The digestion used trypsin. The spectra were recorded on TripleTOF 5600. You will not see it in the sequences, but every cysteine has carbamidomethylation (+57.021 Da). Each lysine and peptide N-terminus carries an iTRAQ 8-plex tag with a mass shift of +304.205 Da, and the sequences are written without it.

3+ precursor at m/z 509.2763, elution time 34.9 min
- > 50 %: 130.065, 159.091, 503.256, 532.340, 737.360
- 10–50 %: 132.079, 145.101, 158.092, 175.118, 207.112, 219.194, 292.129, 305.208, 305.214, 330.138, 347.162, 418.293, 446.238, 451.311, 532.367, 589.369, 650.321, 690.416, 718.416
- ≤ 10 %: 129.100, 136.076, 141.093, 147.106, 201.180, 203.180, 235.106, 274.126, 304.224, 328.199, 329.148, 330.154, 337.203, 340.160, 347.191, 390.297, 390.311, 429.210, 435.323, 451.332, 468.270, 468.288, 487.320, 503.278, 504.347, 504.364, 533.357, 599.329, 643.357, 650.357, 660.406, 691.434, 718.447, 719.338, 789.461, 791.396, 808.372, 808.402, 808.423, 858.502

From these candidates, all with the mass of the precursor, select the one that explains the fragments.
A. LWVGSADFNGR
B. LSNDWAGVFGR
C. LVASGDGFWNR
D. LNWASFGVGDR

Answer: D (LNWASFGVGDR). Per candidate, the matched b and y ions number 3 for A, 2 for B, 2 for C and 11 for D.

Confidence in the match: 99%
Peak assignments:
| m/z | ion |
|---|---|
| 158.09 | y1-NH3 |
| 159.09 | immonium W |
| 175.12 | y1 |
| 207.11 | int SF-CO |
| 235.11 | int SF |
| 292.13 | int SFG |
| 305.21 | tag ion |
| 329.15 | int GVGD |
| 330.14 | y3-NH3 |
| 347.16 | y3 |
| 390.30 | a1 |
| 418.29 | b1 |
| 429.21 | y4-NH3 |
| 446.24 | y4 |
| 503.26 | y5 |
| 503.28 | precursor-H2O+++ |
| 504.35 | a2 |
| 532.34 | b2 |
| 650.32 | y6 |
| 690.42 | a3 |
| 718.42 | b3 |
| 719.34 | y7-H2O |
| 737.36 | y7 |
| 789.46 | b4 |
| 808.40 | y8 |